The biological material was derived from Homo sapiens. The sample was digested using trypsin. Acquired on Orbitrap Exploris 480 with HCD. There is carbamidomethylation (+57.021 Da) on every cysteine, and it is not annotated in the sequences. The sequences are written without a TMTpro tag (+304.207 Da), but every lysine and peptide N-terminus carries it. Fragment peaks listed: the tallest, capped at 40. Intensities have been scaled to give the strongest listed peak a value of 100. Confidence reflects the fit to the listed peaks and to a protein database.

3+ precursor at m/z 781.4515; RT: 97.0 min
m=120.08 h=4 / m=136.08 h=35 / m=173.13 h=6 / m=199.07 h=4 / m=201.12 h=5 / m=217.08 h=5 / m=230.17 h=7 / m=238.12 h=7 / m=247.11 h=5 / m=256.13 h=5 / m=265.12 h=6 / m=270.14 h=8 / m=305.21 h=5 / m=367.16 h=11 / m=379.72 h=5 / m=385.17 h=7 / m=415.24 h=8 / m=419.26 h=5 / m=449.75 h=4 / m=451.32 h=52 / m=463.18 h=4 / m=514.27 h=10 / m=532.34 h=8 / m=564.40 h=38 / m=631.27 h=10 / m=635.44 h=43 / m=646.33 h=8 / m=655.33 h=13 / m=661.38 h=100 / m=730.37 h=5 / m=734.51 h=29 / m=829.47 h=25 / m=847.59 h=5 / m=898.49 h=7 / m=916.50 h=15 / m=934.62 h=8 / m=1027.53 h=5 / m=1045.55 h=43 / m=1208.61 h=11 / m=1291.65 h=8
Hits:
  NLQ[Deamidated]PASEYTVSLVAIK: confident
Modifications: deamidation on Q3
Chemical formula: C94[13C]14H178N20[15N]4O32
Calculated mass: 2341.3390 Da
Mass error: -2.7 ppm
Organism: Homo sapiens
Order not fixed by the main ion series: P4-A5, T9-V10
Assigned peaks:
136.08: Imm-Y
173.13: internal TV-28
199.07: internal SE-18
201.12: internal TV
217.08: internal SE
238.12: internal PAS-18
247.11: internal YT-18
256.13: internal PAS
265.12: internal YT
305.21: tag ion
385.17: internal Q[Deamidated]PAS
419.26: b1
451.32: y1
532.34: b2
564.40: y2
635.44: y3
661.38: b3
734.51: y4
829.47: b5
847.59: y5
898.49: b6-18
916.50: b6
934.62: y6
1027.53: b7-18
1045.55: b7
1208.61: b8
1291.65: b9-18